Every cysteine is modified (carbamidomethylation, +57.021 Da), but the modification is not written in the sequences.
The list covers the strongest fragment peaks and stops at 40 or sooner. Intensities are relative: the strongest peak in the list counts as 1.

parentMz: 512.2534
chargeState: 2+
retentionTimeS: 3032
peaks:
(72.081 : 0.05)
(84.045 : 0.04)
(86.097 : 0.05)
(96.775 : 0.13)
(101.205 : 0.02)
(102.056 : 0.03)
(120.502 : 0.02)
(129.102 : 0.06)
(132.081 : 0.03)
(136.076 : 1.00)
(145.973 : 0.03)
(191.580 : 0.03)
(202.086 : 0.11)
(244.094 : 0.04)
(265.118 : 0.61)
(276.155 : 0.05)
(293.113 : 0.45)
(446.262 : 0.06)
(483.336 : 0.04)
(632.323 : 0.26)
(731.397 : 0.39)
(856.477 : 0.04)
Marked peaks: 276.155 (y2), 446.262 (y4), 632.323 (y6), 731.397 (y7), 293.113 (b2), 129.102 (y1-H2O), 265.118 (a2), 244.094 (internal-GEG), 72.081 (imm(V)), 84.045 (imm(E-H2O)), 86.097 (imm(L/I)), 102.056 (imm(E)), 136.076 (imm(Y))
Best candidate: YEVGEGIEK
Certainty: almost certain, 99%
Formula: C45H70N10O17 | Explained intensity: 87% | Bond coverage: 4 of 8 | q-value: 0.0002 | Residues whose order the peaks leave open: Y1-E2, G4-E5, G6-I7, E8-K9

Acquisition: Species in the dataset: Escherichia coli and Bacillus subtilis subsp. subtilis 6051-HGW. The sample: strain: ATCC 6051; material: cells; medium: Bacillus minimal medium with glucose; treatment: glucose-2-13C labeling; dose: 0% 13C2 glucose (natural abundance). Protein digestion was performed with trypsin. Fragment spectra were generated by HCD and measured on Q Exactive Plus.